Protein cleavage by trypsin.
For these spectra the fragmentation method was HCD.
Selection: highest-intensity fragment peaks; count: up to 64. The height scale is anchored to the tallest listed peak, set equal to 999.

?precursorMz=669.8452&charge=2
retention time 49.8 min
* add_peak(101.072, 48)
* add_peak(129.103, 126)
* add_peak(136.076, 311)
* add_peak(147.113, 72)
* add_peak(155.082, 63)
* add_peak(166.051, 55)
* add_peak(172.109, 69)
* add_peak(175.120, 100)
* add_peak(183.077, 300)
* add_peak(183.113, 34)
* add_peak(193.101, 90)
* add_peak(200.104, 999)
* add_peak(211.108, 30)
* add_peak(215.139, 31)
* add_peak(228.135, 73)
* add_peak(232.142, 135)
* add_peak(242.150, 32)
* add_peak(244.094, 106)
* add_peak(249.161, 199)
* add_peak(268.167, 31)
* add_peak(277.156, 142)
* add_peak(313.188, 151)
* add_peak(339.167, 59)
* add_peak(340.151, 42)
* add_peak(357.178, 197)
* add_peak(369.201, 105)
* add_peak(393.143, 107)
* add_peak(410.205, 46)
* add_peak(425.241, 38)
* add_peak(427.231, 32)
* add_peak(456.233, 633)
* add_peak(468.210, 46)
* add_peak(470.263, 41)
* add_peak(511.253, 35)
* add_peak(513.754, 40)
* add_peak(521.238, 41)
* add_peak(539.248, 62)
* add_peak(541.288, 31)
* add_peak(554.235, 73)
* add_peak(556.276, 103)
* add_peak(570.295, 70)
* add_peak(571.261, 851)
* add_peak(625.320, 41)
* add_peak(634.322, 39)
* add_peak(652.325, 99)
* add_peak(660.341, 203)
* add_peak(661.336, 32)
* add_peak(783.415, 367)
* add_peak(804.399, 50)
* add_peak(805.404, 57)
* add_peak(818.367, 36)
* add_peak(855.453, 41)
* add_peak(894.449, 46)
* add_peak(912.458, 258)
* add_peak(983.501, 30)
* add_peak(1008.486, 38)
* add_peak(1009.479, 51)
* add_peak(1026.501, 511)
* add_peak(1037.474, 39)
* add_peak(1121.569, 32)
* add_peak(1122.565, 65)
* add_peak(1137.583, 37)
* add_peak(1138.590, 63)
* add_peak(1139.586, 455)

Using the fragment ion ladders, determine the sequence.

With a charge of 2+, the precursor at m/z 669.8452 amounts to 1337.676 Da as a neutral molecule.

y ladder as read from the C-terminus, with water plus a proton (19.018) as the base:
y1 175.120: +156.102 = R
y2 232.142: +57.022 = G
y3 369.201: +137.059 = H
y4 456.233: +87.032 = S
y5 571.261: +115.028 = maybe D
y7 783.415: +212.154 = perhaps L/I + V (order unknown)
y8 912.458: +129.043 = E
y9 1026.501: +114.043 = N
y10 1139.586: +113.085 = L/I
The gap from the last y ion to the whole peptide (MH+) is 199.10, which corresponds to perhaps A + Q (order unknown)

b series, N-terminal end first, starting from the mass of a proton (1.007):
b2 200.104: +199.097 = perhaps A + Q (order unknown)
b3 313.188: +113.084 = L/I
b4 427.231: +114.043 = N
b5 556.276: +129.045 = E

These singly charged ions give only part of the sequence: (199.097 Da)LNE(212.154 Da)(115.028 Da)SHGR. Each L may be isoleucine.

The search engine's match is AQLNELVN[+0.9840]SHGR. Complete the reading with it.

AQ accounts for the 199.097 gap (calc. 199.096).
LV accounts for the 212.154 gap (calc. 212.152).
N[+0.9840] accounts for the 115.028 gap (calc. 115.027).
The whole peptide comes to 1337.669 Da, against 1337.676 measured.

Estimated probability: 99%
Fragment ions: 101.07: Imm-Q; 172.11: a2; 175.12: y1; 183.08: b2-17; 200.10: b2; 228.14: int. LN; 232.14: y2; 242.15: int. QL; 244.09: int. NE; 313.19: b3; 339.17: int. LNE-18; 357.18: int. LNE; 369.20: y3; 410.21: b4-17; 427.23: b4; 456.23: y4; 470.26: int. LNEL; 513.75: y9^2+; 539.25: b5-17; 554.24: y5-17; 556.28: b5; 570.30: y10^2+; 571.26: y5; 625.32: y11-18^2+; 634.32: y11^2+; 661.34: precursor-17^2+; 783.42: y7; 894.45: y8-18; 912.46: y8; 1008.49: y9-18; 1009.48: y9-17; 1026.50: y9; 1121.57: y10-18; 1122.57: y10-17; 1139.59: y10